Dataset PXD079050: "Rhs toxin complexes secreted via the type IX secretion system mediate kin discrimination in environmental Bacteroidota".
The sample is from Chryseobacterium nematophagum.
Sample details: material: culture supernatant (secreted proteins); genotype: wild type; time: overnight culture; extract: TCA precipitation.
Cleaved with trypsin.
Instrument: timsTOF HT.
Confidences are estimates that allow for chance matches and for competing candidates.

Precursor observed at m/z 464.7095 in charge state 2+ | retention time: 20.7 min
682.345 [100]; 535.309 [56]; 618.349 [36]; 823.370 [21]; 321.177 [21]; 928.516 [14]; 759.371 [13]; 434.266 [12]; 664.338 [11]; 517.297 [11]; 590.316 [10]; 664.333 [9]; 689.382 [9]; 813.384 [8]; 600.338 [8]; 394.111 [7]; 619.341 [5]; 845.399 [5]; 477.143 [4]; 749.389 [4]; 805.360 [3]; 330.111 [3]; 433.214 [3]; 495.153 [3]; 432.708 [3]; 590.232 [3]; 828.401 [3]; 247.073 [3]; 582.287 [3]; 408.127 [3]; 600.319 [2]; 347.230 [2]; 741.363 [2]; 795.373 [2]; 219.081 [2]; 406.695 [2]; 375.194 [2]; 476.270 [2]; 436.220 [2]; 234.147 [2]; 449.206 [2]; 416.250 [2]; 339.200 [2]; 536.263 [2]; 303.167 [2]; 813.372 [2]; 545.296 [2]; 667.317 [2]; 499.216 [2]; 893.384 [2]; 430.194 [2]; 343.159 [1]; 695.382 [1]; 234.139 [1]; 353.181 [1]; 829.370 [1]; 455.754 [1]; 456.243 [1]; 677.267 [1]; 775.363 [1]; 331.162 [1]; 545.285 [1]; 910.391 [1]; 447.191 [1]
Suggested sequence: DMM[Oxidation]TISSK
Confidence: 99%
Formula: C36H65N9O15S2; Calculated monoisotopic mass: 927.4042 Da; Mass error: +0.3 ppm; Matched intensity: 66%; Cleavages seen: 6 of 7; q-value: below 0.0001; Observed mass: 927.404 Da
Assigned peaks:
| m/z | ion |
|---|---|
| 234.147 | y2 +SK |
| 321.177 | y3 +S |
| 434.266 | y4 +I |
| 535.309 | y5 +T |
| 682.345 | y6 +M[Oxidation] |
| 813.384 | y7 +M |
| 247.073 | b2 +DM |
| 394.111 | b3 +M[Oxidation] |
| 495.153 | b4 +T |
| 303.167 | y3-H2O |
| 416.250 | y4-H2O |
| 517.297 | y5-H2O |
| 618.349 | y6-CH4SO |
| 664.333 | y6-H2O |
| 749.389 | y7-CH4SO |
| 795.373 | y7-H2O |
| 330.111 | b3-CH4SO |
| 477.143 | b4-H2O |
| 590.232 | b5-H2O |
| 677.267 | b6-H2O |
| 219.081 | a2 |
| 432.708 | p-CH4SO++ |
| 449.206 | internal M[Oxidation]TIS |